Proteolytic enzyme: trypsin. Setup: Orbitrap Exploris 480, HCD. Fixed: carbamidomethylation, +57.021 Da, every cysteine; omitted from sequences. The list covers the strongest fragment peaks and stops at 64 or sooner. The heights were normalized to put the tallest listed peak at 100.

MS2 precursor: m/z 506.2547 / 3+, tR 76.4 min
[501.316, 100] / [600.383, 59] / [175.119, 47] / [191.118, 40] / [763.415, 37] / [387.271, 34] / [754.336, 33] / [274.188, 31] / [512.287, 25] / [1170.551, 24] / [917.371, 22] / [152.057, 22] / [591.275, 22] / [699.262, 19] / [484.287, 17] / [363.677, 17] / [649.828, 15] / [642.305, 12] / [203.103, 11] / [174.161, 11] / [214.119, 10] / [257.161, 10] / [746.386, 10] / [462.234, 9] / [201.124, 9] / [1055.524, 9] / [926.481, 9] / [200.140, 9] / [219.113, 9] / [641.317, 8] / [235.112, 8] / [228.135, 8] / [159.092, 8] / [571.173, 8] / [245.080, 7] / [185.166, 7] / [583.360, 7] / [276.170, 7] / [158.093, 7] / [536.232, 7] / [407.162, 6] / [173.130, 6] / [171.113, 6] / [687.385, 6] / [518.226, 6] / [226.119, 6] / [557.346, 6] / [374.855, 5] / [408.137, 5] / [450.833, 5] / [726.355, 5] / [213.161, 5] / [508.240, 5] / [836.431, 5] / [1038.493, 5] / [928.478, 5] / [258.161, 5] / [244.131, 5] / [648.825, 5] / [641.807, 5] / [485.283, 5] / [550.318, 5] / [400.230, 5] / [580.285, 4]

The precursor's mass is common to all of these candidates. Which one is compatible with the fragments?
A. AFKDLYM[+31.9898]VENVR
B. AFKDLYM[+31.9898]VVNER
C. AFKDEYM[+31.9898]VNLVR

C, sequence AFKDEYM[+31.9898]VNLVR.

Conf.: 0.90
Ions assigned: y1-NH3+ at 158.09, y1+ at 175.12, LV-CO internal at 185.17, a2+ at 191.12, NL-CO internal at 200.14, LV internal at 213.16, VN internal at 214.12, b2+ at 219.11, NL internal at 228.14, KD internal at 244.13, y2-NH3+ at 257.16, y2+ at 274.19, FK internal at 276.17, y3+ at 387.27, b4+ at 462.23, y4-NH3+ at 484.29, y4+ at 501.32, DEYM[+31.9898] internal at 571.17, y5-NH3+ at 583.36, b5+ at 591.28, y5+ at 600.38, y10-NH3++ at 641.32, y10++ at 649.83, y6-NH3+ at 746.39, b6+ at 754.34, y6+ at 763.42, b7+ at 917.37, y7+ at 926.48, y8-NH3+ at 1038.49, y8+ at 1055.52, y9+ at 1170.55